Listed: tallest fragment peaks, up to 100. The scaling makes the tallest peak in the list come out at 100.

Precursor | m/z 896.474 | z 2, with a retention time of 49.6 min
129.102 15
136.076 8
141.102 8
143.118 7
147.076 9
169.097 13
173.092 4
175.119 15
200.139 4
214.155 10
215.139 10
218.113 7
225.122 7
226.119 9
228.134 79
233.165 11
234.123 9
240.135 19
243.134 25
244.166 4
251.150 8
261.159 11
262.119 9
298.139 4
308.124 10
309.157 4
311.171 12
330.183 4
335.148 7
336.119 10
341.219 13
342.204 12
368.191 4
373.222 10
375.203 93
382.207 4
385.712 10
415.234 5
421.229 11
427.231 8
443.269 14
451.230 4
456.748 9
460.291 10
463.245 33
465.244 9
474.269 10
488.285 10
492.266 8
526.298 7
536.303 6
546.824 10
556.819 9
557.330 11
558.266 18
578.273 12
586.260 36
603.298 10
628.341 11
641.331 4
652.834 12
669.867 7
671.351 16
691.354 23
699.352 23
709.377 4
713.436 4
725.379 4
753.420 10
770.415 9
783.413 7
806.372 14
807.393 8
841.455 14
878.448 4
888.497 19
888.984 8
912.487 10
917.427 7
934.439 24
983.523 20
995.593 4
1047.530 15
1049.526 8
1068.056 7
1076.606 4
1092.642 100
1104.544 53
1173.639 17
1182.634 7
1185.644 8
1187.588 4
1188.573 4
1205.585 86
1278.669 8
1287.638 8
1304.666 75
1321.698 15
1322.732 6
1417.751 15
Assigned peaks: 375.203 is b3 | 1205.585 is y10 | 228.134 is b2 | 1304.666 is y11 | 1104.544 is y9 | 463.245 is y3 | 934.439 is y7 | 691.354 is y5 | 175.119 is y1 | 1417.751 is y12 | 1047.530 is y8 | 806.372 is y6 | 578.273 is y4 | 652.834 is y11++ | 233.165 is internal FI-CO | 261.159 is internal FI | 460.291 is a4 | 474.269 is internal NFIV | 488.285 is b4 | 603.298 is y10++ | 234.123 is internal NF-CO | 262.119 is internal NF | 1287.638 is y11-NH3 | 335.148 is y2 | 709.377 is y12++ | 1188.573 is y10-NH3 | 1187.588 is y10-H2O | 200.139 is a2
Candidates, best first: {"LNFIVTGLQDIDKC(cam)R": "near certain, 99%"}
Modifications: carbamidomethylation on C14
Elemental formula: C78H130N22O24S
Explained intensity: 45%
Bonds covered: 13 of 14
Protein: Mediator of RNA polymerase II transcription subunit 10 (MED10, Q9BTT4)
Position in protein: 41-55
Observed mass: 1790.933 Da

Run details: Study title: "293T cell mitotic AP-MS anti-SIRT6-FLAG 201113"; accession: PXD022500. Source organism: Homo sapiens. The sample was digested using trypsin. Spectra were acquired by HCD fragmentation; the instrument was Q Exactive HF.